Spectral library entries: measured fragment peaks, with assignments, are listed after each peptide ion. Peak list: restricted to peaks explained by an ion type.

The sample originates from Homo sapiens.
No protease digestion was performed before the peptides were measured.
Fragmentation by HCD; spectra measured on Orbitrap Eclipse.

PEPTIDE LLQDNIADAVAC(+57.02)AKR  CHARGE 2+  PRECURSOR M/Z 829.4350
1) 961.488   100 <y9>
2) 775.423   41 <y7>
3) 890.450   39 <y8>
4) 1303.644   36 <y12>
5) 605.319   27 <y5>
6) 1188.614   23 <y11>
7) 199.179   22 <a2>
8) 1074.573   21 <y10>
9) 175.117   20 <y1>
10) 716.354   15 <y13²⁺>
11) 704.388   13 <y6>
12) 244.091   13 <internal-QD>
13) 584.303   12 <b5>
14) 358.135   12 <internal-QDN>
15) 227.173   11 <b2>
16) 534.278   11 <y4>
17) 471.222   8 <internal-LQDN>
18) 242.149   8 <internal-LQ>
19) 707.341   7 <y13-H2O²⁺>
20) 230.075   7 <internal-DN>
21) 1414.658   7 <y13-NH3>
22) 772.896   6 <y14²⁺>
23) 258.106   6 <internal-ADA>
24) 374.249   6 <y3>
25) 873.417   5 <y8-NH3>
26) 567.273   5 <b5-NH3>
27) 680.362   5 <b6-NH3>
28) 1286.608   5 <y12-NH3>
29) 944.467   5 <y9-NH3>
Confidence: 0.99